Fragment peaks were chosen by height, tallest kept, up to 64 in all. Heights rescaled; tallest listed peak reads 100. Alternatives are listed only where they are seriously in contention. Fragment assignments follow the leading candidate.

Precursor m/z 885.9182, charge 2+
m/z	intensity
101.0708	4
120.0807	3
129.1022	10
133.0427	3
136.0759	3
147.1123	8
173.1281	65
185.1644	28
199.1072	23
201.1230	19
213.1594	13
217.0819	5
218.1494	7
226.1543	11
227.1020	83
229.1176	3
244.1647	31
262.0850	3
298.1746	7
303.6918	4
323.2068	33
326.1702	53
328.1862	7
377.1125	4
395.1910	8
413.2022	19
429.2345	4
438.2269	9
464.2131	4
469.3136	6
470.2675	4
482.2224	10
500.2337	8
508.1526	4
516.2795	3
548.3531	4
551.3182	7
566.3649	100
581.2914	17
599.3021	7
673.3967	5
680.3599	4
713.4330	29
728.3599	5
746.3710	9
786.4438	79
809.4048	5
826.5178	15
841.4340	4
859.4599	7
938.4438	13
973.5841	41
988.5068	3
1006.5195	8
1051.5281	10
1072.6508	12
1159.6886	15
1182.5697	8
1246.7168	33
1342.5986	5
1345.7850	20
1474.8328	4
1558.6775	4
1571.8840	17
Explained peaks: 147.1123: y1 +K, 218.1494: y2 +A, 551.3182: y5 +LGY, 680.3599: y6 +E, 809.4048: y7 +E, 938.4438: y8 +E, 1051.5281: y9 +I, 1182.5697: y10 +M, 1342.5986: y11 +C(cam), 1558.6775: y13 +DT, 213.1594: b2 +VL, 328.1862: b3 +D, 429.2345: b4 +T, 129.1022: y1-18, 201.1230: y2-17, 185.1644: a2, 133.0427: immonium C(cam), 136.0759: immonium Y
Sequences that fit:
#1 VLDTC(cam)MIEEELGYAK | secure
Formula: C76H123N17O27S2; Precursor mass error: +0.2 ppm; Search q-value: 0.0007; Observed mass: 1769.822 Da; Peptide ends: one end was not made by the enzyme; Order taken from the database: V1-L2, L11-Y13

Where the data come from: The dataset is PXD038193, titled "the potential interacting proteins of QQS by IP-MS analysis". The sample material stems from Arabidopsis thaliana. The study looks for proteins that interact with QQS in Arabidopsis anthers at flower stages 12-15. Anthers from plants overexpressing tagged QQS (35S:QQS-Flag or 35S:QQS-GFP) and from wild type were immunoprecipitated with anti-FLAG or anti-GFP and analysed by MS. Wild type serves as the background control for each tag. The sample: material: anthers; time: flower stage 12-15; genotype: QQS overexpression (35S:QQS-Flag); extract: anti-FLAG immunoprecipitation. The proteins were cleaved with trypsin. Peptides were fragmented with HCD and the spectra were recorded on LTQ.